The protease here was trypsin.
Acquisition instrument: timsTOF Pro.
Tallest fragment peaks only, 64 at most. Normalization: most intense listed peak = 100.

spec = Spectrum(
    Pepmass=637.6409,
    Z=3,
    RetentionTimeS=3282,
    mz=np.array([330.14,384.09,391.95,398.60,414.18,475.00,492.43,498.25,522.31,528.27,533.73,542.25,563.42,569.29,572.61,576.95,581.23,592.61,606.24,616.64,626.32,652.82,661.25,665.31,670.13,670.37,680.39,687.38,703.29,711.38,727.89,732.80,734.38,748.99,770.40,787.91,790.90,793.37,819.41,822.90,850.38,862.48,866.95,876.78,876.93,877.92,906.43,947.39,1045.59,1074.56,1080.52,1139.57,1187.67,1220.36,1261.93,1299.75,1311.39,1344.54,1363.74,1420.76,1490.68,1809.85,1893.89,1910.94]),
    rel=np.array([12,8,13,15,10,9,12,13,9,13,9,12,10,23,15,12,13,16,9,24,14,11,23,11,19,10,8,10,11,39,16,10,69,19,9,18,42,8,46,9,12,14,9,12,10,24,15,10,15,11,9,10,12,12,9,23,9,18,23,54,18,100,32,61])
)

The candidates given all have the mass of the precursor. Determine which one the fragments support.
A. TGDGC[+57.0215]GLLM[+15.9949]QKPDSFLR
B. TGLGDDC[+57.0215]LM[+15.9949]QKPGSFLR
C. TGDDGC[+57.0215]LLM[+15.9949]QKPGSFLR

A, sequence TGDGC[+57.0215]GLLM[+15.9949]QKPDSFLR.

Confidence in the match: 99%
Matched peaks: 522.31 y4, 569.29 y9++, 661.25 b7, 734.38 y6, 790.90 y13++, 819.41 y14++, 862.48 y7, 876.93 y15++, 1363.74 y11, 1420.76 y12, 1809.85 y16